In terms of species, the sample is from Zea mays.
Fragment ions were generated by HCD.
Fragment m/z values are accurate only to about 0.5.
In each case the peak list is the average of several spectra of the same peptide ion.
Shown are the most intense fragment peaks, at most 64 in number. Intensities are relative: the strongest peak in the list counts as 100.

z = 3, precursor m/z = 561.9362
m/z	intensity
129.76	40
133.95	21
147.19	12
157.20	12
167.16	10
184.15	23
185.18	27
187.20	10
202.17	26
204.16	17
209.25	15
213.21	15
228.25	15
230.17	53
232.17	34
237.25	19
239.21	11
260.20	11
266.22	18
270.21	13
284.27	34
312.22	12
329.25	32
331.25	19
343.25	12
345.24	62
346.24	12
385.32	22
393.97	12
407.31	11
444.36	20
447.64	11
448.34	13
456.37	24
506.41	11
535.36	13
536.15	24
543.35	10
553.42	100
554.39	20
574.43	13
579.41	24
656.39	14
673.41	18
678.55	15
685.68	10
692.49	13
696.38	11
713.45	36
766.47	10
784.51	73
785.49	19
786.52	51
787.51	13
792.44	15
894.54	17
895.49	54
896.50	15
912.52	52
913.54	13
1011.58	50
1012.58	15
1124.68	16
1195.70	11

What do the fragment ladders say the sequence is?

The precursor sits at m/z 561.9362 with charge 3+, so the neutral mass is 1682.787 Da.

With water plus a proton (19.018) as the starting point, the y ladder from the C-terminus reads:
y1 147.19: +128.17 = K/Q
y2 284.27: +137.08 = H
y3 385.32: +101.05 = T
y4 456.37: +71.05 = A
y5 553.42: +97.05 = P
y(n) 713.45: +160.03 = a gap that fits C + G (order open)
y(n) 784.51: +71.06 = A
y(n) 912.52: +128.01 = K/Q
y(n) 1011.58: +99.06 = V
y(n) 1124.68: +113.10 = L/I
y(n) 1195.70: +71.02 = A
Interval from the last y ion to the full peptide (MH+): 488.09 = unidentified residues

b series, N-terminal end first, starting from the mass of a proton (1.007):
b2 230.17: +229.16 = a gap that fits D + N, or K/Q + T (order open)
b3 329.25: +99.08 = V
b(n) 673.41: +344.16 = unidentified residues

Between the cleavages of b 329.25 and y 1195.70, by the precursor mass: 159.85 = a gap that fits C + G (order open)

Reading, N- to C-terminus: [229.16]V[159.85]ALV(K/Q)A[160.03]PATH(K/Q) (unresolved stretches are given as masses). Leu and Ile weigh the same, so both are written L.

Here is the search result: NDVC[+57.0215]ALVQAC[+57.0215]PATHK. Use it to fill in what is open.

229.16 Da is ND, whose residues add up to 229.070.
159.85 Da is C[+57.0215], whose residues add up to 160.031.
160.03 Da is C[+57.0215], whose residues add up to 160.031.
Whole peptide: calculated 1682.787 Da, measured 1682.787.

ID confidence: high
Marked peaks:
147.19,y1
202.17,a2
230.17,b2
266.22,y2-H2O
284.27,y2
312.22,b3-NH3
329.25,b3
385.32,y3
456.37,y4
506.41,y9++
535.36,y5-H2O
553.42,y5
554.39,y5 M+1
656.39,b6-NH3
673.41,b6
678.55,y12++
696.38,y6-NH3
713.45,y6
766.47,y7-H2O
784.51,y7
894.54,y8-H2O
912.52,y8
913.54,y8 M+1
1011.58,y9
1012.58,y9 M+1
1124.68,y10
1195.70,y11